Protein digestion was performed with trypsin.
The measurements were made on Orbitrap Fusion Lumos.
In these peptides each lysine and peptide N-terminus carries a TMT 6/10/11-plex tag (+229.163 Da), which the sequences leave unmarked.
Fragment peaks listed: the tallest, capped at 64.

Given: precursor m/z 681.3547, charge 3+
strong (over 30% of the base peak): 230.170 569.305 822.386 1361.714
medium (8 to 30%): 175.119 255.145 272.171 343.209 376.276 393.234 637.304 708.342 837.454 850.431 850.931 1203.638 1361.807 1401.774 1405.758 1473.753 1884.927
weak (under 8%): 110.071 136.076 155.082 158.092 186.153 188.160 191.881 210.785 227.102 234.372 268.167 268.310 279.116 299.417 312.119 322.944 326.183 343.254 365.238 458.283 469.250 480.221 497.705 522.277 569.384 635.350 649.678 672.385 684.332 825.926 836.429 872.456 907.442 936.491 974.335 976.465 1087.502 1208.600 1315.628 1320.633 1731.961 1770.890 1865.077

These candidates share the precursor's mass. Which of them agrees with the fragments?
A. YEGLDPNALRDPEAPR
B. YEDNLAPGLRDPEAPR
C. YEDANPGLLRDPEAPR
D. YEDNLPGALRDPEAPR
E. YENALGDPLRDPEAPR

Which one? C, YEDANPGLLRDPEAPR.

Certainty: 0.99
Explained peaks: 175.12: y1+, 272.17: y2+, 343.21: y3+, 569.31: y5+, 684.33: y6+, 1405.76: y13+, 393.23: b1+, 522.28: b2+, 637.30: b3+, 708.34: b4+, 822.39: b5+, 976.47: b7+, 1473.75: b11+, 850.43: b13++, 1770.89: b14+, 158.09: y1-NH3+, 255.15: y2-NH3+, 326.18: y3-NH3+, 936.49: y8-NH3+, 365.24: a1+, 155.08: internal PG, 227.10: internal PE, 268.17: internal PGL, 136.08: immonium Y, 230.17: tag ion